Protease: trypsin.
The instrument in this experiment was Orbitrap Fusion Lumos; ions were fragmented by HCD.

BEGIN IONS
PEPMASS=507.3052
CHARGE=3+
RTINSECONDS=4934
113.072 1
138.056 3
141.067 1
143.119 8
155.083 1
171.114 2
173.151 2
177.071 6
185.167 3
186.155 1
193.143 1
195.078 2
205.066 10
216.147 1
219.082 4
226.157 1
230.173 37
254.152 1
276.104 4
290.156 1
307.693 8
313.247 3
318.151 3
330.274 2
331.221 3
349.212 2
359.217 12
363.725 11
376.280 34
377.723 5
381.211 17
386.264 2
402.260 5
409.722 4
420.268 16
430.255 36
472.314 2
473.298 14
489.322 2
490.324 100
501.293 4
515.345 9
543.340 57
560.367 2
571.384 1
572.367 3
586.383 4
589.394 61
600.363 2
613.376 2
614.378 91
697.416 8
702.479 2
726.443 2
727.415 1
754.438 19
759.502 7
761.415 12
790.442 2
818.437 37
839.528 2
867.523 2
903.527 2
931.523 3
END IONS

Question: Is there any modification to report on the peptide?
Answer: Yes, it has a TMT 6/10/11-plex tag on the N-terminus, oxidation on M5 and a TMT 6/10/11-plex tag on K10.

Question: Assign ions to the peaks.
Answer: y1 +K[TMT6plex] (376.280); y2 +N (490.324); y3 +V (589.394); y4 +L (702.479); y5 +G (759.502); b1 +[TMT6plex]-E (359.217); b2 +A (430.255); b3 +L (543.340); b4 +A (614.378); b5 +M[Oxidation] (761.415); b6 +G (818.437); b7 +L (931.523); y2-H2O (472.314); y2-NH3 (473.298); y3-H2O (571.384); y3-NH3 (572.367); b5-CH4SO (697.416); b6-CH4SO (754.438); b7-CH4SO (867.523); a1 (331.221); a2 (402.260); a3 (515.345); a4 (586.383); a6 (790.442); a7 (903.527); int. GL-CO (143.119); int. GL (171.114); int. M[Oxidation]G-CO (177.071); int. M[Oxidation]G (205.066); int. AM[Oxidation] (219.082); int. AM[Oxidation]G (276.104); int. M[Oxidation]GL (318.151); intact tag (230.173)

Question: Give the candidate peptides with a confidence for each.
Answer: [TMT6plex]-EALAM[Oxidation]GLVNK[TMT6plex] (almost certain, 99%)